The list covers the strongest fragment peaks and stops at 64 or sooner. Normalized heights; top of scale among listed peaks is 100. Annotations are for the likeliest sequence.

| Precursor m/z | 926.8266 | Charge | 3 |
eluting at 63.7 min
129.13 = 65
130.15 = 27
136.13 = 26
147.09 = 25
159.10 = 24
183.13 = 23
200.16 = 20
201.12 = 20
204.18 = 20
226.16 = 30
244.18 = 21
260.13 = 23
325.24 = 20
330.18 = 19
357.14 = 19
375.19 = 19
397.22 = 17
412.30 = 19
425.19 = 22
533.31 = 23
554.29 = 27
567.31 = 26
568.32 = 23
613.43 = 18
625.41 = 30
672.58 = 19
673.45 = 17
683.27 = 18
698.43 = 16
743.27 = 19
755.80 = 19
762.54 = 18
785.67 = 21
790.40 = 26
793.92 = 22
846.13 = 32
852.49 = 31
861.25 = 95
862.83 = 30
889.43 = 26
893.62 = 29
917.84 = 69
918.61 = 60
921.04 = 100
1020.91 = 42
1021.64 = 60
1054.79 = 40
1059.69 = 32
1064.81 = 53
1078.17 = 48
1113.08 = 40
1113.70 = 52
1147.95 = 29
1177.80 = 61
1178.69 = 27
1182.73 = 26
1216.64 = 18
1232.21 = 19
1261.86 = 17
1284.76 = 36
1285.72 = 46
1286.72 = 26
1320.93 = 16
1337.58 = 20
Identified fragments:
y1-H2O	129.13
y1	147.09
y2	204.18
b4	425.19
b5	554.29
y10++	567.31
b6	625.41
y12++	672.58
y23+++	852.49
y15++	862.83
precursor-H2O+++	921.04
y18++	1020.91
b10	1054.79
b19++	1059.69
y20++	1113.08
y21++	1177.80
a11	1182.73
Interpretation: [Gln->pyro-Glu]-QISLEALTQSRPKPISQEQTENLGK, high, 99%
PTMs: cyclisation to pyroglutamate on the N-terminus; Chemical formula: C119H200N34O42; Monoisotopic mass: 2777.4559 Da; Share of listed intensity explained: 32%; Bonds covered: 11 of 24; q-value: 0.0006; Protein match: Ubiquitin carboxyl-terminal hydrolase 26 (Usp26, Q99MX1); Residues: 678-702; Species: Mus musculus; Measured neutral mass: 2777.458 Da; Order not fixed by the main ion series: Q1-I2, S3-L4, T8-S10, R11-K13, P14-I15, S16-Q19, T20-L23

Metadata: The material is from Mus musculus. Digestion protease: trypsin. How were the spectra acquired? On Orbitrap Fusion, using HCD. Fragments were measured at unit resolution, so match them within 0.5 m/z.